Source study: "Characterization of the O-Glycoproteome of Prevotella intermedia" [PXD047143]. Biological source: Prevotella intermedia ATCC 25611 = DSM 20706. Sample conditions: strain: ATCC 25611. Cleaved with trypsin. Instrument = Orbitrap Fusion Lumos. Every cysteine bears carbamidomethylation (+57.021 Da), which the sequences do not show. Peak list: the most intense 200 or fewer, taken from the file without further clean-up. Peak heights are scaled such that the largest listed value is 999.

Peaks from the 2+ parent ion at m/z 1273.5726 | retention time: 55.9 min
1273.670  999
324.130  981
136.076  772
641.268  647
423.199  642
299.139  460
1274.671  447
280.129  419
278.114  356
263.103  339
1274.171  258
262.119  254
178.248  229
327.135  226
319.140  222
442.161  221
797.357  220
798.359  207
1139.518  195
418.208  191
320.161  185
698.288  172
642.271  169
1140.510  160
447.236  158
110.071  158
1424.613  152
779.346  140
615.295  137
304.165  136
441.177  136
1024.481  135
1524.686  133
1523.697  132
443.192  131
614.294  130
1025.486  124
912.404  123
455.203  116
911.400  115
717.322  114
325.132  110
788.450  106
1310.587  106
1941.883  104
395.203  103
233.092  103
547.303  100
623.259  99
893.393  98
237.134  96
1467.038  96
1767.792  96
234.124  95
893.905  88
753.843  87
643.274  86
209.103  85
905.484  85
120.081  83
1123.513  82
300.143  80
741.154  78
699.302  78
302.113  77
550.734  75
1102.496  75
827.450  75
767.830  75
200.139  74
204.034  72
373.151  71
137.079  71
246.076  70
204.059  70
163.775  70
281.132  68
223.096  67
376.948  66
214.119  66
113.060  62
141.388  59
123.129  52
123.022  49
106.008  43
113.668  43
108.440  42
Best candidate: DAHVW(diox)GVNLDGNNVNFGVYYNF
ID confidence: high
PTMs: dioxidation on W5; Formula: C116H156N30O36; Monoisotopic mass: 2545.1299 Da; Precursor mass error: +0.3 ppm; Matched intensity: 63%; Backbone bonds with an ion: 13 of 21; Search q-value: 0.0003
Fragment matches: 110.071 Imm-H | 120.081 Imm-F | 136.076 Imm-Y | 137.079 Imm-Y M+1 | 209.103 int(AH) | 214.119 int(VN) | 237.134 int(HV) | 262.119 y2-H2O | 263.103 y2-NH3 | 278.114 int(YN) | 280.129 y2 | 281.132 y2 M+1 | 299.139 int(YY-CO) | 300.143 int(YY-CO) M+1 | 304.165 int(FGV) | 319.140 int(NFG) | 320.161 int(GVY) | 324.130 b3 | 325.132 b3 M+1 | 327.135 int(YY) | 395.203 a4 | 418.208 int(VNFG) | 423.199 b4 | 441.177 int(YYN) | 443.192 y3 | 455.203 int(HVW(diox)) | 623.259 b5-H2O | 641.268 b5 | 642.271 b5 M+1 | 643.274 b5 M+2 | 698.288 b6 | 779.346 b7-H2O | 797.357 b7 | 798.359 b7 M+1 | 893.393 b8-H2O | 911.400 b8 | 912.404 b17-H2O(2+) | 1024.481 b9 | 1025.486 b9 M+1 | 1139.518 b10 | 1310.587 b12 | 1424.613 b13 | 1523.697 b14